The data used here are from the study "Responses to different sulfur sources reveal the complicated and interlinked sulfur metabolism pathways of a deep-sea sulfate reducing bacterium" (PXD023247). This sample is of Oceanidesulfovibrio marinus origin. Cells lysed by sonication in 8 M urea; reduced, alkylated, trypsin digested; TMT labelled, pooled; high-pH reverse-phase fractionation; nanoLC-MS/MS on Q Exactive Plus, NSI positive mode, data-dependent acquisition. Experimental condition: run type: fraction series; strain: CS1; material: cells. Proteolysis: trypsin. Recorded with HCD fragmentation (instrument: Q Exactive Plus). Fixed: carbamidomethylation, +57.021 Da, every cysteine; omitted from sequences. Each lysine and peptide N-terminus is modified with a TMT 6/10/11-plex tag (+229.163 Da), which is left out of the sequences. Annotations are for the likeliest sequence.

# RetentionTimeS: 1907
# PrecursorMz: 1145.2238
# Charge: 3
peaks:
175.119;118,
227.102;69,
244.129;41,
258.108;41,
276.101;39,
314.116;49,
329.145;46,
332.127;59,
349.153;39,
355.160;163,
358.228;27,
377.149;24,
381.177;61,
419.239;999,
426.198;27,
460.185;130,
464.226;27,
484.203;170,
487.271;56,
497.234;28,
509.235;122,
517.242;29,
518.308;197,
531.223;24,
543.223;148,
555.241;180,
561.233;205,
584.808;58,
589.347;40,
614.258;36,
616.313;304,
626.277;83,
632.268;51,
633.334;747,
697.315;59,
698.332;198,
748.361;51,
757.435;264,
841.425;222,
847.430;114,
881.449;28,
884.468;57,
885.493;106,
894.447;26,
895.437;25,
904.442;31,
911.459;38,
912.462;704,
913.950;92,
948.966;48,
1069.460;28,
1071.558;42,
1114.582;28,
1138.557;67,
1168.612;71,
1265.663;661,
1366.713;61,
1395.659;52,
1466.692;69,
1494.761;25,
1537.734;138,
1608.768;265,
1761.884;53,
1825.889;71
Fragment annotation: 175.119 = y1; 227.102 = int(EP); 258.108 = int(EQ); 276.101 = int(M(+15.99)Q); 314.116 = int(PSM(+15.99)-H2O); 329.145 = int(QEA); 332.127 = int(PSM(+15.99)); 355.160 = int(EPQ); 358.228 = b1; 377.149 = int(M(+15.99)QT); 381.177 = int(PPGE); 419.239 = y3; 426.198 = int(EPQA); 460.185 = int(PSM(+15.99)Q); 484.203 = int(EEPQ); 487.271 = b2; 509.235 = int(PPGEQ); 518.308 = y4; 555.241 = int(PEQEA); 561.233 = int(PSM(+15.99)QT); 584.808 = y11(2+); 589.347 = y5; 616.313 = b3; 626.277 = int(PEQEAA); 633.334 = y12(2+); 757.435 = y7; 841.425 = b5; 884.468 = a6; 885.493 = y8; 894.447 = b6-H2O; 895.437 = b6-NH3; 904.442 = y17-H2O(2+); 912.462 = b6; 948.966 = y18(2+); 1071.558 = y10; 1138.557 = b8; 1168.612 = y11; 1265.663 = y12; 1366.713 = y13; 1395.659 = b10; 1466.692 = b11; 1494.761 = y14; 1537.734 = b12; 1608.768 = b13; 1761.884 = y17-CH4SO; 1825.889 = y17
Call: QEEPQAPEQEAAAPSM(+15.99)QTPPGEQPAAVPFR (firm)
Modifications: oxidation on M16; Formula: C145[13C]4H230N39[15N]O51S; Calculated monoisotopic mass: 3432.6459 Da; Mass error: +1.1 ppm; Bonds covered: 21 of 29; Residues whose order the peaks leave open: P4-Q5, P7-E8, Q9-E10, P14-M16, G21-E22, P24-A25, P28-F29